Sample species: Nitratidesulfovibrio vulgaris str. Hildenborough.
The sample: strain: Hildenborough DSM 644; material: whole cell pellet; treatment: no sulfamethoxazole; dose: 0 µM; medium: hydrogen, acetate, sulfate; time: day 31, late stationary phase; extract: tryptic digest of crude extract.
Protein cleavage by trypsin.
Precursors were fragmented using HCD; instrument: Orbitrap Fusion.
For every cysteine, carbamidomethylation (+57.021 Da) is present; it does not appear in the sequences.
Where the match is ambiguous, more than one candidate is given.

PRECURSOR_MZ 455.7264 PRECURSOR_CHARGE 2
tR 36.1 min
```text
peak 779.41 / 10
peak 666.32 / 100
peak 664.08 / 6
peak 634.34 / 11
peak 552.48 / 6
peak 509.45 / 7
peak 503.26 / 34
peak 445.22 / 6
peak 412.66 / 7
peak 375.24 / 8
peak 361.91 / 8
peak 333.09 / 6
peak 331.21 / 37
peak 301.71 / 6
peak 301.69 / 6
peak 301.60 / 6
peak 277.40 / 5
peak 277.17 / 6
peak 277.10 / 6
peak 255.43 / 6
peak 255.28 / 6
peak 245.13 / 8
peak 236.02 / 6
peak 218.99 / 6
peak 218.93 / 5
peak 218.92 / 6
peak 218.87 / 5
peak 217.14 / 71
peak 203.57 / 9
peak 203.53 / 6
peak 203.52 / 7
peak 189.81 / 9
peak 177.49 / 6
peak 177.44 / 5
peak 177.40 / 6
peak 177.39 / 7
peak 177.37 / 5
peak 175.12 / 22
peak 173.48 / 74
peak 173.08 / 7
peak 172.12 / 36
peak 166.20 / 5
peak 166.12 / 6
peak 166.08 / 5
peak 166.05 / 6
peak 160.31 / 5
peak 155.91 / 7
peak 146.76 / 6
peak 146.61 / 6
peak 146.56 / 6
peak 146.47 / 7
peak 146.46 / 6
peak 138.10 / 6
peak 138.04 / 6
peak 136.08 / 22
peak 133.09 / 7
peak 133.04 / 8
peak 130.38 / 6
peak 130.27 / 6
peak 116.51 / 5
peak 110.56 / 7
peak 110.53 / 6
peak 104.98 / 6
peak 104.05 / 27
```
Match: MLYGDGVR
Conf.: very strong
Formula: C39H63N11O12S
Mass error: +0.4 ppm
Cleavages seen: 5 of 7
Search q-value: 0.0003
Identified fragments: y6 666.32, a2 217.14, y3 331.21, y5 503.26, imm. M 104.05, y1 175.12, imm. Y 136.08, y7 779.41, b2 245.13